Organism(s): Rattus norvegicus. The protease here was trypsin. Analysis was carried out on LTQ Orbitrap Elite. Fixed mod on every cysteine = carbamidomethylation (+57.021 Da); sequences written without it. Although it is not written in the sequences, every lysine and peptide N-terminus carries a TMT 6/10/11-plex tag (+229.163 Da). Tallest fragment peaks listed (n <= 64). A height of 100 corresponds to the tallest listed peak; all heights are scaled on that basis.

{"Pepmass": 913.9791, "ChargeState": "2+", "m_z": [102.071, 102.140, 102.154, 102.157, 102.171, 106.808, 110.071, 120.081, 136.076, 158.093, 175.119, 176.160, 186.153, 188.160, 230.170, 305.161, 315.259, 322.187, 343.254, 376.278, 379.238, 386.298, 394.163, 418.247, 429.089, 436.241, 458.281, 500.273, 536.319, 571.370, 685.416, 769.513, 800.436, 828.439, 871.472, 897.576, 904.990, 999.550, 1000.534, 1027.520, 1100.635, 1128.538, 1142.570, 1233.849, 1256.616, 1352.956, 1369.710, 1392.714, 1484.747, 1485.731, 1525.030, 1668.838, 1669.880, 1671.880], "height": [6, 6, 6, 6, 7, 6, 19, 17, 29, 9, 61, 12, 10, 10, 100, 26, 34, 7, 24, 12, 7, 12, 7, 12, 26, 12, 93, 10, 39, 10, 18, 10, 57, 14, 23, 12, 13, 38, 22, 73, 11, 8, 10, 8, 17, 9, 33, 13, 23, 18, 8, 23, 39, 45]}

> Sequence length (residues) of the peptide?
The peptide has 13 residues.

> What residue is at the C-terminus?
It is arginine (R).

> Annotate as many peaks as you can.
y1 +R: 175.119
y2 +F: 322.187
y4 +TL: 536.319
y8: 1027.520
b1 +L: 343.254
b2 +D: 458.281
b3 +L: 571.370
b5 +ND: 800.436
b6 +A: 871.472
y1-NH3: 158.093
y2-NH3: 305.161
y3-NH3: 418.247
a1: 315.259
internal YET: 394.163
F immonium: 120.081
Y immonium: 136.076
cleaved tag: 230.170

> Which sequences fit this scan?
LDLNDAQYETLFR 99%

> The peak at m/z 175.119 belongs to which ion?
Assignment for m/z 175.119: y1, i.e. the last residue (R), charge 1+.

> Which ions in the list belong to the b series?
b1, b2, b3, b5 and b6.

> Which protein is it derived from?
Gamma-glutamyl hydrolase (Ggh, Q62867), residues 75 to 87.

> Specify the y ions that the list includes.
y1, y2, y4 and y8.